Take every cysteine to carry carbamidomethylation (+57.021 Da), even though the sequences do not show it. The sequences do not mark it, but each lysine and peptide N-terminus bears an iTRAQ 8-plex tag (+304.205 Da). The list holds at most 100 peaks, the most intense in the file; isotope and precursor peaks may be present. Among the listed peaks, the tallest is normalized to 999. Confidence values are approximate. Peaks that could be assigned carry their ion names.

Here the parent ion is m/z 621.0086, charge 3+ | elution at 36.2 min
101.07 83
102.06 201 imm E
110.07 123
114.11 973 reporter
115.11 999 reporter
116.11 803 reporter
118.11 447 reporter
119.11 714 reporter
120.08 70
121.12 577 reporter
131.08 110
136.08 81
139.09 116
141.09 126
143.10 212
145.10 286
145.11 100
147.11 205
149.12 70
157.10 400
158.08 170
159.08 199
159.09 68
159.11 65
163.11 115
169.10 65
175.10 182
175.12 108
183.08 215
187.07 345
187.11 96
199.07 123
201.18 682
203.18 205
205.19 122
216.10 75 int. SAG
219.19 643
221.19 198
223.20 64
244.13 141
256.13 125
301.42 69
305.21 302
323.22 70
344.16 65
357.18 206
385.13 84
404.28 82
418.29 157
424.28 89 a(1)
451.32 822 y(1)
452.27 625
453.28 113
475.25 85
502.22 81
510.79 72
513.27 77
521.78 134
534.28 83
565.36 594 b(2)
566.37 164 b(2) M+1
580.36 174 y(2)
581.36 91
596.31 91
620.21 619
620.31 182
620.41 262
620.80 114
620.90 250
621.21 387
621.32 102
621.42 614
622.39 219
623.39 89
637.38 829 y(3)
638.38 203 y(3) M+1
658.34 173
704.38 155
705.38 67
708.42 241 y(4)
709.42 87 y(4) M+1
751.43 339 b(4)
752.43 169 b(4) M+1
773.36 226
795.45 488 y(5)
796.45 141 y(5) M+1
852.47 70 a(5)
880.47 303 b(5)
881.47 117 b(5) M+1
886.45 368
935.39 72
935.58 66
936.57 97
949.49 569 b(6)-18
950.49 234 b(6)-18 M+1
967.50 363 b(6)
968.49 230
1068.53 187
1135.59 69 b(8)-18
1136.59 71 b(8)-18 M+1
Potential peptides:
1. FIGEESVSAGEK | near certain, 99%
Elemental formula: C68[13C]14H133N19[15N]2O27; Monoisotopic mass: 1860.0090 Da; Precursor mass error: -2.7 ppm; Intensity explained: 46%; Bonds covered: 9 of 11; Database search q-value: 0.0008; Organism: Penaeus vannamei; Residues whose order the peaks leave open: F1-I2, G3-E4

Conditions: Organism of origin: Penaeus vannamei. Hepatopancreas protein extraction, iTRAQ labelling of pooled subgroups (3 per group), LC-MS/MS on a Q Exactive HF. The sample: material: hepatopancreas; treatment: white spot syndrome virus infection; time: 12 h post infection. Protease used: trypsin. Instrument: Q Exactive HF.